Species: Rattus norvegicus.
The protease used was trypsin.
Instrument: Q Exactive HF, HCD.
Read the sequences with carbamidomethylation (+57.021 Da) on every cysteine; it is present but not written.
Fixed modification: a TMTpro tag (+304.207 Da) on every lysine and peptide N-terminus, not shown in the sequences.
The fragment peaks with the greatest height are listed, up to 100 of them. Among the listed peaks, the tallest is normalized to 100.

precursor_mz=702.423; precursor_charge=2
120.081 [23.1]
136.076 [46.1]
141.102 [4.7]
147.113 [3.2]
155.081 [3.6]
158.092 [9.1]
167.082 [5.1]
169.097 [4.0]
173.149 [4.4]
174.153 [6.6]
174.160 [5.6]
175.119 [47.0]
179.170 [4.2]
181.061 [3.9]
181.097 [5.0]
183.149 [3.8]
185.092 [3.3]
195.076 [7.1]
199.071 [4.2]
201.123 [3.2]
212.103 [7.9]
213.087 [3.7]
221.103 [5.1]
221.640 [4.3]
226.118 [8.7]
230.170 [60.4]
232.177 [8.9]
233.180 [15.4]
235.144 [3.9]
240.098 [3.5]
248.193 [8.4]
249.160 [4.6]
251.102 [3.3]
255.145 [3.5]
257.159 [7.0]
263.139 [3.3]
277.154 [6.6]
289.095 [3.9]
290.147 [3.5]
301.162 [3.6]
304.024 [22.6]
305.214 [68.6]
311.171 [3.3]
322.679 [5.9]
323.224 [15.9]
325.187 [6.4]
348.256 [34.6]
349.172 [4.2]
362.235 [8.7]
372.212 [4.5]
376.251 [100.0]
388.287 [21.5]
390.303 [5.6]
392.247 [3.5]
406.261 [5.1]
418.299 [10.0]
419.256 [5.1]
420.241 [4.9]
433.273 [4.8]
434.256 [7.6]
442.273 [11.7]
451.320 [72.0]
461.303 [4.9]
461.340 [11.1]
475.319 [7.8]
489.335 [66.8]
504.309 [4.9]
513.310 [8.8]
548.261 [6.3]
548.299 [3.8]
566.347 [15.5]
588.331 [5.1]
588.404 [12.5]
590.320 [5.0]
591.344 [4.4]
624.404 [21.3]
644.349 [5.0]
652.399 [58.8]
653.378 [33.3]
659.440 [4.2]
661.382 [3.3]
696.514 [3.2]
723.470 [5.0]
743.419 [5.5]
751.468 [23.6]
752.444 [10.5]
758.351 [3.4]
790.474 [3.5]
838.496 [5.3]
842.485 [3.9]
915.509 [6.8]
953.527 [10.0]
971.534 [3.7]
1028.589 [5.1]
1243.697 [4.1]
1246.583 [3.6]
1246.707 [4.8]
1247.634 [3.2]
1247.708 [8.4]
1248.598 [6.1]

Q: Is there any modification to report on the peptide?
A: Nope.

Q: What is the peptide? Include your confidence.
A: ALYVSDK 0.99

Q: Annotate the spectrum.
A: imm(Y) (136.076), int. YV-CO (235.144), int. LY-CO (249.160), int. YV (263.139), int. LY (277.154), cleaved tag (305.214), a(1) (348.256), b(1) (376.251), y(1) (451.320), a(2) (461.340), b(2) (489.335), y(2) (566.347), a(3) (624.404), b(3) (652.399), y(3) (653.378), a(4) (723.470), b(4) (751.468), y(4) (752.444), b(5) (838.496), y(5) (915.509), b(6) (953.527), y(6) (1028.589)

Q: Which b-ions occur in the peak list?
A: b1, b2, b3, b4, b5 and b6.

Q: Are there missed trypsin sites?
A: None.

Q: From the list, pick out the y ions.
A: y1, y2, y3, y4, y5 and y6.

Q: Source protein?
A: Cytosolic 10-formyltetrahydrofolate dehydrogenase (Aldh1l1, P28037), residues 846 to 852; number of other genes with the same peptide: 1.